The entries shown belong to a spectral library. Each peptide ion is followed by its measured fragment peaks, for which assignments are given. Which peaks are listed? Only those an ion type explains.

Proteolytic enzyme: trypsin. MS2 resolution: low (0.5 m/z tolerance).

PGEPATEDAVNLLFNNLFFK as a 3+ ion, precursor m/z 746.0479
294.31 | 10 (y2)
441.35 | 28 (y3)
465.40 | 5 (y7++)
541.40 | 8 (b11++)
554.30 | 11 (y4)
597.83 | 56 (b12++)
635.39 | 5 (y10++)
654.46 | 64 (b13++)
728.01 | 28 (b14++)
782.40 | 18 (y6)
783.53 | 5 (y6 isotope)
841.87 | 12 (b16++)
842.62 | 10 (y14++)
868.26 | 6 (b9)
898.77 | 100 (b17++)
929.44 | 58 (y7)
930.51 | 13 (y7 isotope)
967.33 | 10 (b10)
968.51 | 7 (b10 isotope)
971.86 | 33 (b18++)
1042.47 | 11 (y8)
1045.56 | 29 (b19++)
1081.46 | 15 (b11)
1194.48 | 21 (b12)
1195.38 | 6 (b12 isotope)
Probability: 0.99